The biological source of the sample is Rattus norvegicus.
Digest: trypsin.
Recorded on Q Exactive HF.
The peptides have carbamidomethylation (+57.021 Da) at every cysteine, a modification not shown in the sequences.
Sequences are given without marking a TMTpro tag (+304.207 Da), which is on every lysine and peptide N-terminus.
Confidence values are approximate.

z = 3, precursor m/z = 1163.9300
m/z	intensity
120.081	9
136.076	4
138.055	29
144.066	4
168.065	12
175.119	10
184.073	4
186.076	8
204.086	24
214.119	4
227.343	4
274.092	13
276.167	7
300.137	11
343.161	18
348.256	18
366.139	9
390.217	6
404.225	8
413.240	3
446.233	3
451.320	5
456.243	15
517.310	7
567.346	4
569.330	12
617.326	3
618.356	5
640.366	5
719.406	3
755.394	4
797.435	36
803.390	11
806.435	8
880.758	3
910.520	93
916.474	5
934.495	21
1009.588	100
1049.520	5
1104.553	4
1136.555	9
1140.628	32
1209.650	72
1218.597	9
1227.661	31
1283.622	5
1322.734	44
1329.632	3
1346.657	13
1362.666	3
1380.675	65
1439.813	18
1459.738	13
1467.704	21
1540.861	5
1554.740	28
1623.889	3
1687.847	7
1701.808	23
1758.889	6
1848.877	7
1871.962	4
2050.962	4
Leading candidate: YVTEIVMSIVTTFFSSPFSDQSTTLQTR
Probability: 99%
PTMs: only the fixed ones
Molecular formula: C151[13C]7H246N34[15N]2O50S
Backbone bonds with an ion: 24 of 27
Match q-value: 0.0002
From protein: Inositol 1,4,5-trisphosphate-gated calcium channel ITPR1 (Itpr1, P29994)
Protein's organism: Rattus norvegicus
Fragment assignments: 120.081 is Imm-F, 136.076 is Imm-Y, 175.119 is y1, 276.167 is y2, 404.225 is y3, 517.310 is y4, 567.346 is b2, 618.356 is y5, 719.406 is y6, 797.435 is b4, 806.435 is y7, 910.520 is b5, 934.495 is y8, 1009.588 is b6, 1049.520 is y9, 1136.555 is y10, 1140.628 is b7, 1209.650 is b8-H2O, 1227.661 is b8, 1283.622 is y11, 1322.734 is b9-H2O, 1362.666 is y12-H2O, 1380.675 is y12, 1439.813 is b10, 1467.704 is y13, 1540.861 is b11, 1554.740 is y14, 1623.889 is b12-H2O, 1701.808 is y15, 1848.877 is y16, 2050.962 is y18